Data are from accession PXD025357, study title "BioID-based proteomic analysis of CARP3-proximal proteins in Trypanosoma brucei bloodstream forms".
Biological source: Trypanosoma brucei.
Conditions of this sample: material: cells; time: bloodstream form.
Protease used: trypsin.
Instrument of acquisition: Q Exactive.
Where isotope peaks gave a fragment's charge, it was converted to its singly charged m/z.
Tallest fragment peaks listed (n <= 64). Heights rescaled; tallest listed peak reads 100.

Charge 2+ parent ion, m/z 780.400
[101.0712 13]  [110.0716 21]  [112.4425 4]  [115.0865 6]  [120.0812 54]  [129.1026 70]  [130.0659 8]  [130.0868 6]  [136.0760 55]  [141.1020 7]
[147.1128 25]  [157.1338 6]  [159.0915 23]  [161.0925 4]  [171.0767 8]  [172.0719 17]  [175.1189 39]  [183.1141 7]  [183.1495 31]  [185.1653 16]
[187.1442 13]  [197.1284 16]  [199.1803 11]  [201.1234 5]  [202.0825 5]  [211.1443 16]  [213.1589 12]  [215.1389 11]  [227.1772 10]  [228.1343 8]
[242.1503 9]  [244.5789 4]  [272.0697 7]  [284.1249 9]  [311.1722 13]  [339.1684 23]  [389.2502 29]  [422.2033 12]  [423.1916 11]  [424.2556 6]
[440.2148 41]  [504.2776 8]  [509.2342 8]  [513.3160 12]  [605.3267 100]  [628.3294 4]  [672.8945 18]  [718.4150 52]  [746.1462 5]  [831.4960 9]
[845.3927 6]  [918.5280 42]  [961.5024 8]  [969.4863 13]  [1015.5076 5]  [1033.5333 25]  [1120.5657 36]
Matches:
- (-17.03)-QNLTSDSLITDTLR - firm, 99%
Calculated monoisotopic mass: 1558.7839 Da; Backbone bonds with an ion: 9 of 13; From protein: fructose-bisphosphatase (1F7.270, Q586C9); Residues: 4-17; Species: Trypanosoma brucei; Measured neutral mass: 1558.785 Da; Order taken from the database: Q1-L3, S5-D6, T12-L13
Peak labels:
[101.0712 13](imm. Q)  [110.0716 21](none)  [112.4425 4](none)  [115.0865 6](none)  [120.0812 54](none)  [129.1026 70](none)  [130.0659 8](none)  [130.0868 6](none)  [136.0760 55](none)  [141.1020 7](none)
[147.1128 25](none)  [157.1338 6](none)  [159.0915 23](none)  [161.0925 4](none)  [171.0767 8](none)  [172.0719 17](none)  [175.1189 39](y1)  [183.1141 7](internal SL-H2O)  [183.1495 31](none)  [185.1653 16](none)
[187.1442 13](internal LT-CO)  [197.1284 16](internal LT-H2O)  [199.1803 11](internal LI-CO)  [201.1234 5](internal SL)  [202.0825 5](none)  [211.1443 16](none)  [213.1589 12](none)  [215.1389 11](internal LT)  [227.1772 10](internal LI)  [228.1343 8](internal NL)
[242.1503 9](none)  [244.5789 4](none)  [272.0697 7](none)  [284.1249 9](none)  [311.1722 13](a3)  [339.1684 23](b3)  [389.2502 29](y3)  [422.2033 12](b4-H2O)  [423.1916 11](b4-NH3)  [424.2556 6](none)
[440.2148 41](b4)  [504.2776 8](y4)  [509.2342 8](b5-H2O)  [513.3160 12](none)  [605.3267 100](y5)  [628.3294 4](none)  [672.8945 18](none)  [718.4150 52](y6)  [746.1462 5](none)  [831.4960 9](y7)
[845.3927 6](none)  [918.5280 42](y8)  [961.5024 8](none)  [969.4863 13](none)  [1015.5076 5](none)  [1033.5333 25](none)  [1120.5657 36](none)